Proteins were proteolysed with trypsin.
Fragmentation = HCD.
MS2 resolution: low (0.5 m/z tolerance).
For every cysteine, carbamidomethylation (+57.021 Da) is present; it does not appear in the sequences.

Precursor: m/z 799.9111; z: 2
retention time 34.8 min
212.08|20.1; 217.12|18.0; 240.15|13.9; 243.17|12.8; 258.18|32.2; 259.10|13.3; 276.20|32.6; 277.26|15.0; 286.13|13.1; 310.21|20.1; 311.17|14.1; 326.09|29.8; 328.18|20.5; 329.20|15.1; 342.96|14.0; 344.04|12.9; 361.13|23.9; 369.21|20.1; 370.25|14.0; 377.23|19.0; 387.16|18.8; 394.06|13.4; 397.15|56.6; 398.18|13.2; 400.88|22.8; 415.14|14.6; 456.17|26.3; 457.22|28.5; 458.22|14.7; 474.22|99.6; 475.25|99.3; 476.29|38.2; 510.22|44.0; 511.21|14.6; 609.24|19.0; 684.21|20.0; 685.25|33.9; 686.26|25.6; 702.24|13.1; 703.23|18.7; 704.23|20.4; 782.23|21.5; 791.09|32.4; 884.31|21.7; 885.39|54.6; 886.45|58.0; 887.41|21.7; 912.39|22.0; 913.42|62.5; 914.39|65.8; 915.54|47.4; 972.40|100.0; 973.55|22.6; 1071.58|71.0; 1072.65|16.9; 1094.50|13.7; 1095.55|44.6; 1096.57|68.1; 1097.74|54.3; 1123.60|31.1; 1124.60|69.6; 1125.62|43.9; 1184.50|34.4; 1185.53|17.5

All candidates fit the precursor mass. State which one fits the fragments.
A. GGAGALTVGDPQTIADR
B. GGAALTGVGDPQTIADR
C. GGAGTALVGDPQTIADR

C - GGAGTALVGDPQTIADR. For the b and y ions, the match counts are 10 for A, 10 for B and 13 for C.

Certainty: high
Annotated peaks:
243.17	b(4)
326.09	b(5)-H2O
361.13	y(3)
387.16	a(6)
397.15	b(6)-H2O
398.18	b(6)-H2O 13C
415.14	b(6)
456.17	y(4)-H2O
457.22	y(4)-NH3
474.22	y(4)
510.22	b(7)-H2O
511.21	b(7)-H2O 13C
609.24	b(8)-H2O
684.21	b(9)
703.23	y(6)
791.09	p-H2O++
972.40	y(9)
973.55	y(9) 13C
1071.58	y(10)
1072.65	y(10) 13C
1184.50	y(11)
1185.53	y(11) 13C